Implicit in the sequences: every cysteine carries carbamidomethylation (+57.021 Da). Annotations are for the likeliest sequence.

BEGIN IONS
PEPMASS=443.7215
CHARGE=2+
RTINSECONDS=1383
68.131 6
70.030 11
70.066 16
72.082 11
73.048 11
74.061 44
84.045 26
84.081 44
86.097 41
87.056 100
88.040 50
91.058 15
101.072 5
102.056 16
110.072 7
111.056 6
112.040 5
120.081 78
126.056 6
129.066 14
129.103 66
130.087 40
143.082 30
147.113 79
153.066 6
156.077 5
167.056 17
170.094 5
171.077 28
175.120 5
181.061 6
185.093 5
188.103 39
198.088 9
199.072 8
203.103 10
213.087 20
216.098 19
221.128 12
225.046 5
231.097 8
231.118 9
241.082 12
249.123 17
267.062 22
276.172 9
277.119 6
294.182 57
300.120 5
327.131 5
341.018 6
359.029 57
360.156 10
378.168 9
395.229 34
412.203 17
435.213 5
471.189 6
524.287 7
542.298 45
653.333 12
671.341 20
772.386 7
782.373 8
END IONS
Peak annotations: [(74.06, "imm. T"), (84.05, "imm. E-18"), (84.08, "imm. K-17"), (87.06, "a1"), (102.06, "imm. E"), (120.08, "imm. F"), (129.10, "y1-18"), (130.09, "y1-17"), (147.11, "y1"), (188.10, "a2"), (198.09, "b2-18"), (199.07, "b2-17"), (203.10, "int TE-28"), (213.09, "int TE-18"), (216.10, "b2"), (221.13, "int FT-28"), (231.10, "int TE"), (249.12, "int FT"), (276.17, "y2-18"), (277.12, "int EF"), (294.18, "y2"), (327.13, "b3-18"), (360.16, "int TEF-18"), (378.17, "int TEF"), (395.23, "y3"), (524.29, "y4-18"), (542.30, "y4"), (653.33, "y5-18"), (671.34, "y5"), (772.39, "y6")]
Peptide candidates:
1) NTEFTFK | 0.99
Molecular formula: C41H59N9O13
Error: +5.9 ppm
Backbone bonds with an ion: 6 of 6
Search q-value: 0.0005
From protein: Fatty acid-binding protein, muscle (P41509)
Residues the ladder does not order: none

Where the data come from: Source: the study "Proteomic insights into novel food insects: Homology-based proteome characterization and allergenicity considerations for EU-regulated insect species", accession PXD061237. Six edible insect species were profiled by nanoflow LC-MS/MS to build homology-based protein databases and detect allergens. The design compares species rather than treatments. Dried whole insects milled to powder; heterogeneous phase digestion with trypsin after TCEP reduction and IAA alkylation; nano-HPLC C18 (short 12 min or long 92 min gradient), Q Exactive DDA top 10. Sample details: material: dried whole insect powder. Protease: trypsin. Instrument = Q Exactive HF.